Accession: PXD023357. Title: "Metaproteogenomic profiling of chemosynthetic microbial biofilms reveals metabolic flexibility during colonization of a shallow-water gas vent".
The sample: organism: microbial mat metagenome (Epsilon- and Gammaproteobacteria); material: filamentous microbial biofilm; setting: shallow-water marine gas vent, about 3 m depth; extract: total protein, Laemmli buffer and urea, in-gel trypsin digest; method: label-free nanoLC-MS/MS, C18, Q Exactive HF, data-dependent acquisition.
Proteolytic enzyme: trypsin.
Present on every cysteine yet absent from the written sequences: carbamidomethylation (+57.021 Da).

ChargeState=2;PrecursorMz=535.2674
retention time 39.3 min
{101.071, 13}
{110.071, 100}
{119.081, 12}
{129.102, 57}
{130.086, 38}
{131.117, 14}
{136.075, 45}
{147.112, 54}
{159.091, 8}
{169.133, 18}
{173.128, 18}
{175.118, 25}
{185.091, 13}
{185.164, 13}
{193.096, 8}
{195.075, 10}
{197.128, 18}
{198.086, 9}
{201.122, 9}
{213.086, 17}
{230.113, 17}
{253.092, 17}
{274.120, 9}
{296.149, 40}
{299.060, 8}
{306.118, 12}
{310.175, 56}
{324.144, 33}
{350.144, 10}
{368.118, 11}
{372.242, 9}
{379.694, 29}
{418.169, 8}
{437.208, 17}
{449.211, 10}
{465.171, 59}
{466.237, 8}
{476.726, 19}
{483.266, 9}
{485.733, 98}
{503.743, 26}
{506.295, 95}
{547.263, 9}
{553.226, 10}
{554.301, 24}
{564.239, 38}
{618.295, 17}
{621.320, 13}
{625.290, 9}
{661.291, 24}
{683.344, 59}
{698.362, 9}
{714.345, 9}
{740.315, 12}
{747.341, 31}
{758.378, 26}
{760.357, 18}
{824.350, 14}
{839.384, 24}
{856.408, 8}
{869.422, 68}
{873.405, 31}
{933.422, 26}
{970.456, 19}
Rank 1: VPDHDPVYK
Conf.: very strong, 99%
PTMs: none | Calculated mass: 1068.5240 Da | Share of listed intensity explained: 59% | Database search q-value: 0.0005 | Order not fixed by the main ion series: none
Marked peaks: 110.071 imm H, 129.102 y_1-H2O, 130.086 y_1-NH3, 136.075 imm Y, 147.112 y_1, 169.133 a_2, 185.091 internal PD-CO, 197.128 b_2, 213.086 internal PD, 253.092 internal DH, 310.175 y_2, 350.144 internal PDH, 368.118 internal DHD, 379.694 y_6++, 437.208 y_7++, 449.211 b_4, 465.171 internal PDHD, 476.726 y_8-H2O++, 485.733 y_8++, 506.295 y_4, 564.239 b_5, 621.320 y_5, 661.291 b_6, 758.378 y_6, 760.357 b_7, 873.405 y_7, 970.456 y_8